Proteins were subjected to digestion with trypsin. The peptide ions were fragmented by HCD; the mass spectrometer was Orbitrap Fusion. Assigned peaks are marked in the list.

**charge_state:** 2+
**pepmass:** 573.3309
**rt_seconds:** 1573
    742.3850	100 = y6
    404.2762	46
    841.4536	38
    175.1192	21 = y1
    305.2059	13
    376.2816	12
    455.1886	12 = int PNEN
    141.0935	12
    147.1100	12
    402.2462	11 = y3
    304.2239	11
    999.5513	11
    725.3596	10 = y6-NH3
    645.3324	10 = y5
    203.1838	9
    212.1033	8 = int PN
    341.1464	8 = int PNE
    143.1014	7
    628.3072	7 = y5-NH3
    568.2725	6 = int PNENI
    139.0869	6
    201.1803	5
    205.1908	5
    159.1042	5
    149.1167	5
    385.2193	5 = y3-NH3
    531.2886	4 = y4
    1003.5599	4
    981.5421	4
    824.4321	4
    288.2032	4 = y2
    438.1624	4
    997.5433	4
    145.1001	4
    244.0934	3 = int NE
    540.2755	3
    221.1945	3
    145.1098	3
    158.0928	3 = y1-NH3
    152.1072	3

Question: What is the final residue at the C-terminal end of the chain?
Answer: Arginine (R)

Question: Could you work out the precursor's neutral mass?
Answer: Applying (m/z − 1.00728) × 2 yields 1144.647 Da.

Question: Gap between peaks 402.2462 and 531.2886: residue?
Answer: Observed 129.0424, residue mass 129.0426, matched to glutamate (E).

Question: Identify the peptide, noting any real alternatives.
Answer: [iTRAQ8plex]-VPNENIR, secure, 99%

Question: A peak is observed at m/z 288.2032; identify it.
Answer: That peak, m/z 288.2032, is y2: the last 2 residues (IR), charge 1+.